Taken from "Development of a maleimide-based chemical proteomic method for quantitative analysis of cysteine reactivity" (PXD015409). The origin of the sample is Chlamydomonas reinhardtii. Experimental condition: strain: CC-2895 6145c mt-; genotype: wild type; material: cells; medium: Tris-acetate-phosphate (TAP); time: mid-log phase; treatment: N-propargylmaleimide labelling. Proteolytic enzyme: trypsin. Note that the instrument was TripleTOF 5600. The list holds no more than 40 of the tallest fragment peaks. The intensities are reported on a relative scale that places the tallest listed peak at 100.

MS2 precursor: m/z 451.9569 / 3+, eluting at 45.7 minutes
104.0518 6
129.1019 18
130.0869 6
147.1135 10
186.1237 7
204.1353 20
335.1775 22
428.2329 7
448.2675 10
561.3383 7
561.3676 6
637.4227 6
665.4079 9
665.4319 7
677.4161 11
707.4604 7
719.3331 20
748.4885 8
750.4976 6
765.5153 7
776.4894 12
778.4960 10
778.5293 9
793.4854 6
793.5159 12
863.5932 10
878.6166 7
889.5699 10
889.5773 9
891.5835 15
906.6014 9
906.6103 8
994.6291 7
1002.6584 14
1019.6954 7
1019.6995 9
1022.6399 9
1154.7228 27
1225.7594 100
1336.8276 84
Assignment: KALRPGAVILMGK (99%)
PTMs: none | Calculated monoisotopic mass: 1352.8326 Da | Cleavages seen: 7 of 12 | Measured neutral mass: 1352.849 Da
Peak annotations: {"y1+": 147.1135, "y2+": 204.1353, "y3+": 335.1775, "y4+": 448.2675, "y5+": 561.3383, "y11+": 1154.7228, "y12+": 1225.7594, "b8+": 793.5159, "b9+": 906.6014, "b10+": 1019.6954, "y1-NH3+": 130.0869, "b7-NH3+": 677.4161, "b8-NH3+": 776.4894, "b9-NH3+": 889.5699, "b10-NH3+": 1002.6584, "a8+": 765.5153, "M immonium": 104.0518}